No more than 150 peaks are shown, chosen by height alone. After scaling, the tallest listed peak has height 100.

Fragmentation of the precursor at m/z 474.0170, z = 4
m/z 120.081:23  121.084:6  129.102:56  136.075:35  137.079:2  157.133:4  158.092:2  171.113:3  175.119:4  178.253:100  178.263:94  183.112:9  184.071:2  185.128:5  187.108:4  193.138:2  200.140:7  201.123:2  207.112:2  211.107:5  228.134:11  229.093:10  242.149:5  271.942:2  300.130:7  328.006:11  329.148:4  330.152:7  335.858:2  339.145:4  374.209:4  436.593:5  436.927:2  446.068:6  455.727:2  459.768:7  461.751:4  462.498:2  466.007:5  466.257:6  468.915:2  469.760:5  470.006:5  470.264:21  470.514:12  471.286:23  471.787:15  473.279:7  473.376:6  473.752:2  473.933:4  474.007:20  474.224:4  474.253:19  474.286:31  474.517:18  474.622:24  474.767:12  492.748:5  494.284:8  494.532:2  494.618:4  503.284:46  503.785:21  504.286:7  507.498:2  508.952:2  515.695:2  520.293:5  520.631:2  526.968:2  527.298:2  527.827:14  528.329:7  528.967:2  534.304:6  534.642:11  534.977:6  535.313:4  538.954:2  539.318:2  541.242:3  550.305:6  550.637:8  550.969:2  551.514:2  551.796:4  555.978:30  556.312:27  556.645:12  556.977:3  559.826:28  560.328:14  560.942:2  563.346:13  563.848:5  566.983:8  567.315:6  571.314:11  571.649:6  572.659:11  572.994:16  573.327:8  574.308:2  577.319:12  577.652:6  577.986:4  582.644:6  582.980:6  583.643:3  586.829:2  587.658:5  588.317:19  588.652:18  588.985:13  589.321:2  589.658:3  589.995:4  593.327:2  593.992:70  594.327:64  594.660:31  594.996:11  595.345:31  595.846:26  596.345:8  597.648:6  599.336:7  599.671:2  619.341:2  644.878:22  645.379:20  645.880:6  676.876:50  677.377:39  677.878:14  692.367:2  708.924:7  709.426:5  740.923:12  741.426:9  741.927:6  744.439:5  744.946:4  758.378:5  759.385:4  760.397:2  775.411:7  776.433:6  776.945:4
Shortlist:
#1 LNNAKYAISM[Oxidation]ARKIGAR: almost certain
Elemental formula: C81H141N27O23S
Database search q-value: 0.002
Species: Homo sapiens
Measured neutral mass: 1892.039 Da
Residues the ladder does not order: N3-A4, M10-A16
Explained peaks: 175.119 y1 +R, 459.768 y8^2, 503.284 y9^2 +S, 335.858 y9^3, 559.826 y10^2 +I, 595.345 y11^2 +A, 676.876 y12^2 +Y, 740.923 y13^2 +K, 494.284 y13^3, 555.978 y15^3 +NA, 593.992 y16^3 +N, 228.134 b2 +LN, 775.411 b7, 158.092 y1-NH3, 471.286 y9-CH4SO^2, 527.827 y10-CH4SO^2, 563.346 y11-CH4SO^2, 586.829 y11-NH3^2, 644.878 y12-CH4SO^2, 708.924 y13-CH4SO^2, 211.107 b2-NH3, 758.378 b7-NH3, 200.140 a2, 469.760 parent-NH3^4, 242.149 int. IGA, 300.130 int. NNA, 136.075 immonium Y, 137.079 immonium Y isotope, 470.006 parent-NH3^4 isotope, 471.787 y9-CH4SO^2 isotope, 494.618 y13^3 isotope, 503.785 y9^2 isotope, 504.286 y9^2 2nd isotope, 528.329 y10-CH4SO^2 isotope, 556.312 y15^3 isotope, 556.645 y15^3 2nd isotope, 556.977 y15^3 3rd isotope, 560.328 y10^2 isotope, 563.848 y11-CH4SO^2 isotope, 594.327 y16^3 isotope, 594.660 y16^3 2nd isotope, 594.996 y16^3 3rd isotope, 595.846 y11^2 isotope, 596.345 y11^2 2nd isotope, 645.379 y12-CH4SO^2 isotope, 645.880 y12-CH4SO^2 2nd isotope, 677.377 y12^2 isotope, 677.878 y12^2 2nd isotope, 709.426 y13-CH4SO^2 isotope, 741.426 y13^2 isotope, 741.927 y13^2 2nd isotope, 759.385 b7-NH3 isotope

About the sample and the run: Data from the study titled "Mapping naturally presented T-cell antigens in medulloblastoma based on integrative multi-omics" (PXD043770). Taxon: Homo sapiens. Was there a digestion step? No, the peptides were measured without protease treatment. Data were collected with HCD fragmentation on Orbitrap Fusion Lumos.